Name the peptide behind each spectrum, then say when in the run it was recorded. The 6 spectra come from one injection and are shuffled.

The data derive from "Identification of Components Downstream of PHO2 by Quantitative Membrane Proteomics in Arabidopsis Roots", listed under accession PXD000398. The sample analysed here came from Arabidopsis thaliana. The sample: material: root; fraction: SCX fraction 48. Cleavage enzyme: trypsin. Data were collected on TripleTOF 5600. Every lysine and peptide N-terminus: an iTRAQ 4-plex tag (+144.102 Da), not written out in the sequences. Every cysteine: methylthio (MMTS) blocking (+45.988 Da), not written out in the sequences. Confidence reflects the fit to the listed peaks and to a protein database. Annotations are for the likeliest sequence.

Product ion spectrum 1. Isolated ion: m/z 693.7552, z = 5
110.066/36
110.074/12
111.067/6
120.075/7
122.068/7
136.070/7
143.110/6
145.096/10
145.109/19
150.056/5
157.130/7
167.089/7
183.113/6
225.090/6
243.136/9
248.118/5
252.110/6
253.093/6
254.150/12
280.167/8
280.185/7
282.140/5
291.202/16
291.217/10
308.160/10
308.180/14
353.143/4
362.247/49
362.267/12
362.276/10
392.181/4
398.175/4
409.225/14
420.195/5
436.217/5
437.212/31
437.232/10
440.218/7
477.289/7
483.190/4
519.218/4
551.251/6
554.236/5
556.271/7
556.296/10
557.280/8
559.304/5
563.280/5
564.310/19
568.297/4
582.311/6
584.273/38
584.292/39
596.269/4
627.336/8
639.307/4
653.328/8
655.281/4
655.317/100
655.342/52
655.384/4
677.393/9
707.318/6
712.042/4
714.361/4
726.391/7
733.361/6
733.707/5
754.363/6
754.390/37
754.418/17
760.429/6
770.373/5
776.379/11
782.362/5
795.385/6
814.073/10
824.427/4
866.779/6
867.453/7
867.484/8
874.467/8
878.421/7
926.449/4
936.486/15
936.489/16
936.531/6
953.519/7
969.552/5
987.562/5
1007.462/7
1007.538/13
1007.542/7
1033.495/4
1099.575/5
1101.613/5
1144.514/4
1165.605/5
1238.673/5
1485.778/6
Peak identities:
291.217 y1
362.247 y2
564.310 y4
677.393 y5
824.427 y6
1165.605 y9
714.361 y19(3+)
733.361 y20(3+)
776.379 y21(3+)
814.073 y22(3+)
866.779 y24(3+)
437.212 b2
584.292 b3
655.317 b4
754.390 b5
867.484 b6
760.429 y6-CH4SO
987.562 y8-CH4SO
936.489 b7-H2O
1007.538 b8-H2O
409.225 a2
556.296 a3
726.391 a5
110.074 immonium H
145.109 tag ion
Sequence: YEFAVLSALEGLSNSHGAATHNLNM(ox)LSDAK - 0.99
Elution time: 88.4 minutes

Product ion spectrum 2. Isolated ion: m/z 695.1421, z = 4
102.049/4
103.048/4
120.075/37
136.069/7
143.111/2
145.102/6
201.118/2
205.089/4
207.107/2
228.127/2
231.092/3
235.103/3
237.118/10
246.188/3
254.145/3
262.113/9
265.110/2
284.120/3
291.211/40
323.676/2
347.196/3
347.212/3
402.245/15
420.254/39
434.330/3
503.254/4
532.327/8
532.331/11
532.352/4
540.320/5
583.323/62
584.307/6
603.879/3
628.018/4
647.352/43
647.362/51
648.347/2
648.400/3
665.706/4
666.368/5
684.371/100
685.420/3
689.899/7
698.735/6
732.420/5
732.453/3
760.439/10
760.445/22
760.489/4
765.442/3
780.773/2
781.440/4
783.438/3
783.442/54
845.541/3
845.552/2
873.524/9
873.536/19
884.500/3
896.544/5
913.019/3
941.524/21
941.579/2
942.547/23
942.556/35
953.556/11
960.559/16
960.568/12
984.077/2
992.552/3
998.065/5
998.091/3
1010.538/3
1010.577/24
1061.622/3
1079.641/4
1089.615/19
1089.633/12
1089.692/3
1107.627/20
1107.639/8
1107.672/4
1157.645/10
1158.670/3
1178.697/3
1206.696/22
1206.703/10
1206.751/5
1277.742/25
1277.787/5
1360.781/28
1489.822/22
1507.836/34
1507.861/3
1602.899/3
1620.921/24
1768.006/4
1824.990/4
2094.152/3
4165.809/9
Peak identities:
291.211 y1
420.254 y2
583.323 y3
684.371 y4
783.438 y5
953.556 y7
1010.577 y8
1157.645 y9
532.331 b2
647.362 b3
760.445 b4
873.524 b5
960.559 b6
1107.627 b7
1206.696 b8
1277.742 b9
689.899 b10(2+)
1507.836 b11
1620.921 b12
1768.006 b13
884.500 b13(2+)
1824.990 b14
913.019 b14(2+)
941.524 b15(2+)
998.065 b16(2+)
2094.152 b17
402.245 y2-H2O
666.368 y4-H2O
765.442 y5-H2O
992.552 y8-H2O
942.547 b6-H2O
1089.615 b7-H2O
1360.781 b10-H2O
1489.822 b11-H2O
1602.899 b12-H2O
732.453 a4
845.541 a5
1079.641 a7
Sequence: KDDILSFVATEIFGGLVTYEK - 0.99
Elution time: 112.4 minutes

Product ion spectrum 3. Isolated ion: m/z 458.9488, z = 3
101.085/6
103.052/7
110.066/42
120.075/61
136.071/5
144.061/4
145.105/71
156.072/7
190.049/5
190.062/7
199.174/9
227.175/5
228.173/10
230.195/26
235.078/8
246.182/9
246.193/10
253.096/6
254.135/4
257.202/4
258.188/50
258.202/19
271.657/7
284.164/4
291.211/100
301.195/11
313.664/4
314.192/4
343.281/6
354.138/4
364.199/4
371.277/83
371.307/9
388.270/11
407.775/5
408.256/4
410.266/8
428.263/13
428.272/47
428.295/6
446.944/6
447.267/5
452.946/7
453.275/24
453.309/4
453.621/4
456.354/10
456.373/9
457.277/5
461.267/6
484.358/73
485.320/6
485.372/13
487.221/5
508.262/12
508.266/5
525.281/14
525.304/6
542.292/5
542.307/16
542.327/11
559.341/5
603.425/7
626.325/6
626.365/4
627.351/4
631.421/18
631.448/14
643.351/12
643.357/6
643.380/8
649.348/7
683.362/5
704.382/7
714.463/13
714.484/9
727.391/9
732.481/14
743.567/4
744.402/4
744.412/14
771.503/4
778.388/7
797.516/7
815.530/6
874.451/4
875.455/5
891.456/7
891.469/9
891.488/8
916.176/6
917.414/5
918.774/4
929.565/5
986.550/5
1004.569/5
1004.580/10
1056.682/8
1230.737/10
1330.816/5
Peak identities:
291.211 y1
428.272 y2
542.307 y3
271.657 y3(2+)
643.357 y4
744.412 y5
891.488 y6
1004.569 y7
258.188 b1
371.277 b2
484.358 b3
631.421 b4
732.481 b5
525.281 y3-NH3
626.325 y4-NH3
727.391 y5-NH3
364.199 y5-NH3(2+)
874.451 y6-NH3
986.550 y7-H2O
714.463 b5-H2O
815.530 b6-H2O
929.565 b7-H2O
230.195 a1
343.281 a2
456.373 a3
452.946 parent-H2O(3+)
453.275 parent-NH3(3+)
227.175 internal II
Sequence: IIIFTTNHK - 0.99
Elution time: 37.3 minutes

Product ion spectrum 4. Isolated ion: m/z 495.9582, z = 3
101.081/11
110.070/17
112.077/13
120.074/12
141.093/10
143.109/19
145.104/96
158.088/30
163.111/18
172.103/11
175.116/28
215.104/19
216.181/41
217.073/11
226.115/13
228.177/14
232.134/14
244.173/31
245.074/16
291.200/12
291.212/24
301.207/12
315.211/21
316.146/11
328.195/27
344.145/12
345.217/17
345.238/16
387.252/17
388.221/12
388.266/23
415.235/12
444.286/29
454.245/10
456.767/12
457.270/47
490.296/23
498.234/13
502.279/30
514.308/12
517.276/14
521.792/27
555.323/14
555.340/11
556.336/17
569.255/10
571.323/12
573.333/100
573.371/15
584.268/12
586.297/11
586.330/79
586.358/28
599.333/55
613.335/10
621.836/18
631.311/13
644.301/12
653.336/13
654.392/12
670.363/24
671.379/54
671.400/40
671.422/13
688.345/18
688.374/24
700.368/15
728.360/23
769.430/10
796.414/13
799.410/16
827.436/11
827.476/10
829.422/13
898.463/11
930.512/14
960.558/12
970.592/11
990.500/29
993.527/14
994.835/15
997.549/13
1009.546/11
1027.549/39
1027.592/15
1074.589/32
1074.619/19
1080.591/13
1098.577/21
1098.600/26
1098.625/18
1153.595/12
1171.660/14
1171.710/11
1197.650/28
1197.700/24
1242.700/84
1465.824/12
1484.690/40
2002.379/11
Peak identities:
175.116 y1
444.286 y4
573.333 y5
688.374 y6
960.558 y7
1074.589 y8
1171.660 y9
586.330 y9(2+)
1242.700 y10
244.173 b1
315.211 b2
457.270 b6(2+)
521.792 b7(2+)
571.323 b8(2+)
328.195 y3-NH3
555.323 y5-H2O
670.363 y6-H2O
613.335 y10-NH3(2+)
216.181 a1
344.145 internal DEV
631.311 internal NKDE
827.436 internal PNKDEV
Sequence: VAPNKDEVLGR - 0.99
Elution time: 25.4 minutes

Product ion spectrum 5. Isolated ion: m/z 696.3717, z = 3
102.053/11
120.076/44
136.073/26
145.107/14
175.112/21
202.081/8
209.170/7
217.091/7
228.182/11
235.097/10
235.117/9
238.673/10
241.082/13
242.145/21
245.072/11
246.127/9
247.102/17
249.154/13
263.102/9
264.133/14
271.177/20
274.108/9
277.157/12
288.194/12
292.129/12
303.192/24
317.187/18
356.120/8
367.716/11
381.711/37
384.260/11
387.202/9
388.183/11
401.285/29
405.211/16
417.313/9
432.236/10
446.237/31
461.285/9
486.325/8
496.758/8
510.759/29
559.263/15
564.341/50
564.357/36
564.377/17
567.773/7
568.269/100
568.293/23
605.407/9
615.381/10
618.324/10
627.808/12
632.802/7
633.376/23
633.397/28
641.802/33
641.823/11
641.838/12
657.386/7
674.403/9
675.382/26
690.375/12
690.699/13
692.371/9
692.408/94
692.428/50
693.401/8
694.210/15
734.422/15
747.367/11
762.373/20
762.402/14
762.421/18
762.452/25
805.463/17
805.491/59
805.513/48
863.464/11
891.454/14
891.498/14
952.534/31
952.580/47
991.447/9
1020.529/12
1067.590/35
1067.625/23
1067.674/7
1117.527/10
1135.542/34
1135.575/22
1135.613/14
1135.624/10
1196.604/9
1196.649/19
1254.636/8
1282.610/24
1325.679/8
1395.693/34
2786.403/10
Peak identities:
401.285 y3
564.357 y4
692.408 y5
805.491 y6
952.580 y7
1067.590 y8
1196.649 y9
1325.679 y10
417.313 b1
633.376 b3
762.421 b4
381.711 b4(2+)
891.454 b5
446.237 b5(2+)
1020.529 b6
510.759 b6(2+)
1135.542 b7
568.269 b7(2+)
1282.610 b8
641.802 b8(2+)
1395.693 b9
762.373 b10(2+)
271.177 y2-NH3
384.260 y3-NH3
675.382 y5-NH3
486.325 b2-H2O
615.381 b3-H2O
1117.527 b7-H2O
559.263 b7-H2O(2+)
632.802 b8-H2O(2+)
690.375 parent-H2O(3+)
690.699 parent-NH3(3+)
263.102 internal DF
264.133 internal QY-CO
277.157 internal YL
292.129 internal QY
405.211 internal LQY
136.073 immonium Y
Sequence: KSEEEEDFLQYLLR - 0.99
Elution time: 79.5 minutes

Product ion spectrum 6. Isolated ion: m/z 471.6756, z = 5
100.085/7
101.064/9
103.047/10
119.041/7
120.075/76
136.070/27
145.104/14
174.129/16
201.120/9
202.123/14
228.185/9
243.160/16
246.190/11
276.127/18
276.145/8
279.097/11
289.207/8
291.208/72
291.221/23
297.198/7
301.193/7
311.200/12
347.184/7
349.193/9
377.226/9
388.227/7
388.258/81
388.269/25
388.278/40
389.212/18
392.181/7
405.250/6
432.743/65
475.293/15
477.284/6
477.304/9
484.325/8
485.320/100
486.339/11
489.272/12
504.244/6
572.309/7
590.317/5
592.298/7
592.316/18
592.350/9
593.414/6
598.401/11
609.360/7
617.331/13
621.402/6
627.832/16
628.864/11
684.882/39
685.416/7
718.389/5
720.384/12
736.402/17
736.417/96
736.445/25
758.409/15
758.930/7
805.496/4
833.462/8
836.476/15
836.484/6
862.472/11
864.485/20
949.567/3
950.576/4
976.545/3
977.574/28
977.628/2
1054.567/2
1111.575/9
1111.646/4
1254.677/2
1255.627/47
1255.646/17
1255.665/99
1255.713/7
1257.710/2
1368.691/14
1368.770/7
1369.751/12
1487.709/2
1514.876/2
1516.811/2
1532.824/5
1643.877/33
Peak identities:
388.269 y2
485.320 y3
243.160 y3(2+)
598.401 y4
349.193 b2
621.402 b3
311.200 b3(2+)
736.417 b4
864.485 b5
432.743 b5(2+)
977.574 b6
1255.665 b8
684.882 b9(2+)
758.409 b10(2+)
1643.877 b11
836.484 a5
949.567 a6
392.181 internal IYD
504.244 internal DIFQ
Sequence: GFKDQIYDIFQLLPPK - 0.99
Elution time: 93.5 minutes